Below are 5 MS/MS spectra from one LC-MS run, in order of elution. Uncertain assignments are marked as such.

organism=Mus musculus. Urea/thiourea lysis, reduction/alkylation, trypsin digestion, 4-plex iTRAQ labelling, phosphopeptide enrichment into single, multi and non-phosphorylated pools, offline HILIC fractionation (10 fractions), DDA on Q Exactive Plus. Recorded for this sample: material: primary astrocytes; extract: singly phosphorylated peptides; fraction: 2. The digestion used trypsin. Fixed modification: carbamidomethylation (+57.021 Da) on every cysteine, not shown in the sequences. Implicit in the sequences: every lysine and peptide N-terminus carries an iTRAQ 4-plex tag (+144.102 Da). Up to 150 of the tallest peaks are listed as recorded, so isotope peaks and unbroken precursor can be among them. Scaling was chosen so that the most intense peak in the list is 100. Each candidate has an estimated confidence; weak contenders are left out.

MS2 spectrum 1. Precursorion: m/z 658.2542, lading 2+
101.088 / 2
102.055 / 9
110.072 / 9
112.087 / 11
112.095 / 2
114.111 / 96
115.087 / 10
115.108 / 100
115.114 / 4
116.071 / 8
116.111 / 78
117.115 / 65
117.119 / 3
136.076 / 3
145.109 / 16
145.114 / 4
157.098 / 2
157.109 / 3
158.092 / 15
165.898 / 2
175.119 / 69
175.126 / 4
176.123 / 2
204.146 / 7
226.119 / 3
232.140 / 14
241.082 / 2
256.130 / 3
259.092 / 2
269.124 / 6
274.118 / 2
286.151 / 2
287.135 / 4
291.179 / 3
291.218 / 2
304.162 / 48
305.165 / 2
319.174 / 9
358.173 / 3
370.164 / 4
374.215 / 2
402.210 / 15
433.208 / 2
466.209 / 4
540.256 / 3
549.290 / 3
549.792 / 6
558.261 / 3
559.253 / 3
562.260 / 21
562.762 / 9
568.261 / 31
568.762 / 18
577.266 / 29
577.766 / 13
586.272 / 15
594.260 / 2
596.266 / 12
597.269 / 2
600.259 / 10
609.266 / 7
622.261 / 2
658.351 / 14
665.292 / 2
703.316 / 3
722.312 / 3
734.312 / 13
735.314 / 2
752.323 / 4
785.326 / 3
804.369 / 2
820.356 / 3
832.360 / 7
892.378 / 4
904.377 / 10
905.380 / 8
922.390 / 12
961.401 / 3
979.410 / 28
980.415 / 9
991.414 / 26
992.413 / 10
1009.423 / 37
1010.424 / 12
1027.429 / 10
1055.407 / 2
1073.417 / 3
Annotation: {"175.119": "y1+ +R", "304.162": "y2+ +E", "433.208": "y3+ +E", "596.266": "y4+ +Y", "232.140": "b1+ +S", "319.174": "b2+ +S", "466.209": "b3+ +M[+15.9949]", "157.109": "y1-H2O+", "158.092": "y1-NH3+", "286.151": "y2-H2O+", "287.135": "y2-NH3+", "665.292": "y5-H3PO4+", "752.323": "y6-H3PO4+", "402.210": "b3-CH4SO+", "622.261": "b5-H3PO4+", "785.326": "b6-H3PO4+", "204.146": "a1+", "291.179": "a2+", "609.266": "prec-H3PO4++", "102.055": "imm. E", "112.087": "imm. R-NH3", "136.076": "imm. Y", "145.109": "tag ion", "114.111": "reporter", "115.108": "reporter", "115.114": "reporter", "116.111": "reporter", "117.115": "reporter", "117.119": "reporter", "176.123": "y1+ M+1", "305.165": "y2+ M+1", "597.269": "y4+ M+1"}
Candidates:
  SSM[+15.9949]SS[+79.9663]YEER (prob. 75%)
  SSM[+15.9949]S[+79.9663]SYEER (prob. 20%)

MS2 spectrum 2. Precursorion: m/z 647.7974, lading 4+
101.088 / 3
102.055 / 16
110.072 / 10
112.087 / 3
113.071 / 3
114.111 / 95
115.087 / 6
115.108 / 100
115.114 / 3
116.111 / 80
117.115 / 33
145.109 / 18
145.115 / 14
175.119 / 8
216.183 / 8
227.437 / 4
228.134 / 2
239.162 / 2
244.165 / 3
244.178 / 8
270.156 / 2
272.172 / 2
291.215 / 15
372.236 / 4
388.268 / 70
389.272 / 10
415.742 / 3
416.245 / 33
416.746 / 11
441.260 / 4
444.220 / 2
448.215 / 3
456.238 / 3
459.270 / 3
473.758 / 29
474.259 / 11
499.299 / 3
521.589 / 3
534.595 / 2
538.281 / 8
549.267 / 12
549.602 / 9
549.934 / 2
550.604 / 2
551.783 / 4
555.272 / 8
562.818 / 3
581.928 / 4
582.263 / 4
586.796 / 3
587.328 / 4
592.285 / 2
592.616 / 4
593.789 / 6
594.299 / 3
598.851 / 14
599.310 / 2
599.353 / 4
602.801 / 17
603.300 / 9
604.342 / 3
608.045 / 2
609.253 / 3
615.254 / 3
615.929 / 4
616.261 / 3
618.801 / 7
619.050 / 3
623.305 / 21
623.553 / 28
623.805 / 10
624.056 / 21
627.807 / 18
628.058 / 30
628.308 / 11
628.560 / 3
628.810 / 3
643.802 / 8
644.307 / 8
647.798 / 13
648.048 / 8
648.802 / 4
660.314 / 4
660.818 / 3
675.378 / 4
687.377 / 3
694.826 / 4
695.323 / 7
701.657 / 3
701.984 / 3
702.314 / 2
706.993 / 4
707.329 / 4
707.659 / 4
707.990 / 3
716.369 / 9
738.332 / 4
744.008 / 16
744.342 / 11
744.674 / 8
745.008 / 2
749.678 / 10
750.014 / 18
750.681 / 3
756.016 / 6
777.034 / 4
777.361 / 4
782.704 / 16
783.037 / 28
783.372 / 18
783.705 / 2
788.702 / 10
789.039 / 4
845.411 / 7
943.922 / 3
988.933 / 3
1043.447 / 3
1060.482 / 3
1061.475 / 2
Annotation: {"291.215": "y1+ +K", "388.268": "y2+ +P", "604.342": "y4+ +SE", "675.378": "y5+ +A", "416.245": "y6++ +R", "473.758": "y7++ +D", "538.281": "y8++ +E", "602.801": "y9++ +E", "660.314": "y10++ +D", "581.928": "y13+++ +TRS[+79.9663]", "244.178": "b1+ +V", "372.236": "b2+ +Q", "459.270": "b3+ +S", "587.328": "b4+ +Q", "716.369": "b5+ +E", "845.411": "b6+ +E", "551.783": "b8++ +TR", "499.299": "y3-H2O+", "593.789": "y9-H2O++", "694.826": "y11-H3PO4++", "441.260": "b3-H2O+", "643.802": "b10-H3PO4++", "216.183": "a1+", "623.305": "prec-H3PO4++++", "647.798": "prec++++", "444.220": "internal RASE", "102.055": "imm. E", "112.087": "imm. R-NH3", "145.109": "tag ion", "114.111": "reporter", "115.108": "reporter", "115.114": "reporter", "116.111": "reporter", "117.115": "reporter", "389.272": "y2+ M+1", "416.746": "y6++ M+1", "474.259": "y7++ M+1", "582.263": "y13+++ M+1", "603.300": "y9++ M+1", "623.553": "prec-H3PO4++++ M+1", "623.805": "prec-H3PO4++++ M+2", "624.056": "prec-H3PO4++++ M+3", "644.307": "b10-H3PO4++ M+1", "648.048": "prec++++ M+1", "660.818": "y10++ M+1"}
Candidates:
  VQSQEETRS[+79.9663]DEEDRASEPK (prob. 95%)

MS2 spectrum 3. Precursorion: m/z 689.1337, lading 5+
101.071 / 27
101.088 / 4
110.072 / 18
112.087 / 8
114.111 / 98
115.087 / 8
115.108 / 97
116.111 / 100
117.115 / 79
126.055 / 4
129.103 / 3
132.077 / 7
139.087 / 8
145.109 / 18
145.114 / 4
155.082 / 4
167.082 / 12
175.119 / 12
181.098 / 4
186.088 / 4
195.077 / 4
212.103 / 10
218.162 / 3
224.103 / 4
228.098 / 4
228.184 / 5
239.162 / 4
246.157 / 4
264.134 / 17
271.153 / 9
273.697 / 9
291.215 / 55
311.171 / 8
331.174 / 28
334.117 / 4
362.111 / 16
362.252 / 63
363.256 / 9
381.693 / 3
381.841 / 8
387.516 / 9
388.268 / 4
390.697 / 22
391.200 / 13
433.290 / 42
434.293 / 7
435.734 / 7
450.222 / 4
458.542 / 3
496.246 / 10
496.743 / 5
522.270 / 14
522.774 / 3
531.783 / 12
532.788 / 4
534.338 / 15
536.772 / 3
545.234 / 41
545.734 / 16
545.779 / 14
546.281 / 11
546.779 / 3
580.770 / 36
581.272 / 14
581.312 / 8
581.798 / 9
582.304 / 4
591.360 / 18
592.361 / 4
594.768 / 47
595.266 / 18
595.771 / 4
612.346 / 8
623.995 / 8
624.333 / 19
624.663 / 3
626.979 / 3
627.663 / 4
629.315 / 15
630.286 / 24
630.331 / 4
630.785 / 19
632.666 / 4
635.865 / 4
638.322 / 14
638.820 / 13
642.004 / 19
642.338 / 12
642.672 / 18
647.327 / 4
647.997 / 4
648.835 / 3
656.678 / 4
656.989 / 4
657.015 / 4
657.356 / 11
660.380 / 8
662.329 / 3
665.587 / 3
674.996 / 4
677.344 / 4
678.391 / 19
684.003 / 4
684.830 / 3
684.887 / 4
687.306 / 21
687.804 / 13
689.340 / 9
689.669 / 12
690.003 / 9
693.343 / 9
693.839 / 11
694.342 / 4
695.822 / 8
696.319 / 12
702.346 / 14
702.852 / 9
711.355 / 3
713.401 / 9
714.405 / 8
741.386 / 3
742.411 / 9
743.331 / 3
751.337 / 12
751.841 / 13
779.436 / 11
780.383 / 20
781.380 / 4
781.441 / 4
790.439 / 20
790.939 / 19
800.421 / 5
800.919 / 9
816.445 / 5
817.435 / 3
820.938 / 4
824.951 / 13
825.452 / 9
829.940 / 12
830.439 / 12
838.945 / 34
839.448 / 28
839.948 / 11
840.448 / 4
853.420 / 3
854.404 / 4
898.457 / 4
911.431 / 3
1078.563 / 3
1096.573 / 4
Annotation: {"291.215": "y1+ +K", "362.252": "y2+ +A", "433.290": "y3+ +A", "534.338": "y4+ +T", "591.360": "y5+ +G", "678.391": "y6+ +S", "779.436": "y7+ +T", "1096.573": "y10+ +GPY", "684.887": "y11++ +K", "713.401": "y12++ +G", "790.439": "y14++ +PG", "331.174": "b2+ +AD", "624.333": "b4+ +HR", "545.234": "b8++", "594.768": "b9++ +V", "630.286": "b10++ +A", "687.306": "b11++ +N", "458.542": "b11+++", "751.337": "b12++ +Q", "660.380": "y6-H2O+", "1078.563": "y10-H2O+", "824.951": "y15-H3PO4++", "450.222": "b3-H2O+", "780.383": "b6-H3PO4+", "390.697": "b6-H3PO4++", "496.246": "b8-H3PO4++", "545.779": "b9-H3PO4++", "638.322": "b11-H3PO4++", "702.346": "b12-H3PO4++", "155.082": "internal PG", "186.088": "internal AN", "212.103": "internal PN", "311.171": "internal PNV", "362.111": "internal PPS[+79.9663]", "101.071": "imm. Q", "110.072": "imm. H", "112.087": "imm. R-NH3", "145.109": "tag ion", "114.111": "reporter", "115.108": "reporter", "116.111": "reporter", "117.115": "reporter", "363.256": "y2+ M+1", "391.200": "b6-H3PO4++ M+1", "434.293": "y3+ M+1", "496.743": "b8-H3PO4++ M+1", "545.734": "b8++ M+1", "546.281": "b9-H3PO4++ M+1", "546.779": "b9-H3PO4++ M+2", "592.361": "y5+ M+1", "595.266": "b9++ M+1", "595.771": "b9++ M+2", "630.785": "b10++ M+1", "638.820": "b11-H3PO4++ M+1", "687.804": "b11++ M+1", "702.852": "b12-H3PO4++ M+1", "751.841": "b12++ M+1", "781.380": "b6-H3PO4+ M+1", "790.939": "y14++ M+1", "825.452": "y15-H3PO4++ M+1"}
Candidates:
  ADHRSS[+79.9663]PNVANQPPS[+79.9663]PGGKGPYTSGTAAK (prob. 85%)
  ADHRS[+79.9663]SPNVANQPPS[+79.9663]PGGKGPYTSGTAAK (prob. 10%)

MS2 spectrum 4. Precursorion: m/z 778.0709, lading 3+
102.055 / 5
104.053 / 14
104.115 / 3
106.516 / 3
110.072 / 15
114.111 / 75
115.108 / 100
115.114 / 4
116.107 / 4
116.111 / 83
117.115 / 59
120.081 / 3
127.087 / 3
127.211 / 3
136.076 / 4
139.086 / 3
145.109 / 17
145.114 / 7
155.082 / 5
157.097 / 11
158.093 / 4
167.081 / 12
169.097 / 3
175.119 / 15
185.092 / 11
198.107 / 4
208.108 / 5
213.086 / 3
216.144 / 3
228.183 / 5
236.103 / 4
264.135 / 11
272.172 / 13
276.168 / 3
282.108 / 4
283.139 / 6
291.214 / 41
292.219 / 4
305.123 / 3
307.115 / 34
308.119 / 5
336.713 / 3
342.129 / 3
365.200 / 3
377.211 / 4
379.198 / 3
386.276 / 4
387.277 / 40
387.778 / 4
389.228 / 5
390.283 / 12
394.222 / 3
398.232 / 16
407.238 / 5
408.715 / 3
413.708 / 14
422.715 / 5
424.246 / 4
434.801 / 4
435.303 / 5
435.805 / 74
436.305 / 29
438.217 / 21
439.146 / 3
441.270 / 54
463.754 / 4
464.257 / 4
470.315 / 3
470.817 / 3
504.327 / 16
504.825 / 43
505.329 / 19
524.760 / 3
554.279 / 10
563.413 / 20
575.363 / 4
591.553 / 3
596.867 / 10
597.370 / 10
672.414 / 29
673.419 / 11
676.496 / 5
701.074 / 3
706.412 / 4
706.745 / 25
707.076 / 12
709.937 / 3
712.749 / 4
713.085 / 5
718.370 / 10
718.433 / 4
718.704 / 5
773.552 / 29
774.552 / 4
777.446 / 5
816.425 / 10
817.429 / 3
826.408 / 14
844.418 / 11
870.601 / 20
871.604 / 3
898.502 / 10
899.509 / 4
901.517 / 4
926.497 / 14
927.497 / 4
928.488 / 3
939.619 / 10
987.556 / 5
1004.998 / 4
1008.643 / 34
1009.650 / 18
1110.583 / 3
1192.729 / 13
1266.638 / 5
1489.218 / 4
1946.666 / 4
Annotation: {"291.214": "y1+ +K", "563.413": "y2+ +K", "676.496": "y3+ +I", "773.552": "y4+ +P", "387.277": "y4++", "870.601": "y5+ +P", "435.805": "y5++", "939.619": "y6-H3PO4+", "470.315": "y6-H3PO4++", "441.270": "b3-H3PO4+", "398.232": "b7-H3PO4++", "438.217": "b7-H2O++", "926.497": "b8-H3PO4+", "463.754": "b8-H3PO4++", "1110.583": "b10-H3PO4+", "104.053": "imm. M", "145.109": "tag ion", "114.111": "reporter", "115.108": "reporter", "115.114": "reporter", "116.107": "reporter", "116.111": "reporter", "117.115": "reporter", "292.219": "y1+ M+1", "387.778": "y4++ M+1", "436.305": "y5++ M+1", "464.257": "b8-H3PO4++ M+1", "470.817": "y6-H3PO4++ M+1", "774.552": "y4+ M+1", "871.604": "y5+ M+1", "927.497": "b8-H3PO4+ M+1"}
Candidates:
  RAS[+79.9663]PGLSMPSSS[+79.9663]PPIKK (prob. 65%)
  RASPGLS[+79.9663]MPSSS[+79.9663]PPIKK (prob. 35%)

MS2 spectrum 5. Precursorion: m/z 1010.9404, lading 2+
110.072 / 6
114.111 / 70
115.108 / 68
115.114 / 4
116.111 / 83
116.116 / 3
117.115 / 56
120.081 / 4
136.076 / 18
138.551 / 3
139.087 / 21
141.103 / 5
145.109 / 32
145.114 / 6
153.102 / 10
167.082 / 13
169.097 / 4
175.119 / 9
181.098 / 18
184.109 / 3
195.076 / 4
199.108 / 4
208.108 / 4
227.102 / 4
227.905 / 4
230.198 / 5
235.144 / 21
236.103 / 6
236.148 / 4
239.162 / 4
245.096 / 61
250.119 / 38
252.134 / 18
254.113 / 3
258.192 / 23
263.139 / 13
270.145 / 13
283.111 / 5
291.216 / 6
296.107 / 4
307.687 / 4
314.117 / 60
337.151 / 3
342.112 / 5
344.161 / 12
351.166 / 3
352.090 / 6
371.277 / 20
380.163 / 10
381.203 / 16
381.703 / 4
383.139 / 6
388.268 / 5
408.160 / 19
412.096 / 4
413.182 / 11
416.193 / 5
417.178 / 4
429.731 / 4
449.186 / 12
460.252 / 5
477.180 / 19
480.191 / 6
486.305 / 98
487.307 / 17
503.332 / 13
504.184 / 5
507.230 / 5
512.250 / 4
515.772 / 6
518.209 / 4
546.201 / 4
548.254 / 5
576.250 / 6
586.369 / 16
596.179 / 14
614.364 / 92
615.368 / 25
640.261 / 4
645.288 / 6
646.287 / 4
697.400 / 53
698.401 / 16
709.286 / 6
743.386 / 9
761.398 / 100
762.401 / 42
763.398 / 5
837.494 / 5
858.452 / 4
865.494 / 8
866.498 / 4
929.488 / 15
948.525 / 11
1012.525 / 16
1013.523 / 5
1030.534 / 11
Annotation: {"640.261": "y5+", "258.192": "b1+ +I", "371.277": "b2+ +L", "486.305": "b3+ +D", "614.364": "b4+ +Q", "761.398": "b5+ +M[+15.9949]", "858.452": "b6+ +P", "929.488": "b7+ +A", "1030.534": "b8+ +T", "709.286": "y6-H3PO4+", "697.400": "b5-CH4SO+", "743.386": "b5-H2O+", "865.494": "b7-CH4SO+", "230.198": "a1+", "586.369": "a4+", "252.134": "internal PAT-H2O", "270.145": "internal PAT", "352.090": "internal PSS[+79.9663]", "408.160": "internal PM[+15.9949]Y", "412.096": "internal S[+79.9663]PM[+15.9949]", "417.178": "internal M[+15.9949]PAT", "507.230": "internal PM[+15.9949]YV", "596.179": "internal PSS[+79.9663]PM[+15.9949]", "136.076": "imm. Y", "145.109": "tag ion", "114.111": "reporter", "115.108": "reporter", "115.114": "reporter", "116.111": "reporter", "116.116": "reporter", "117.115": "reporter", "487.307": "b3+ M+1", "615.368": "b4+ M+1", "698.401": "b5-CH4SO+ M+1", "762.401": "b5+ M+1", "763.398": "b5+ M+2", "866.498": "b7-CH4SO+ M+1"}
Candidates:
  ILDQM[+15.9949]PATPSS[+79.9663]PM[+15.9949]YVD (prob. 95%)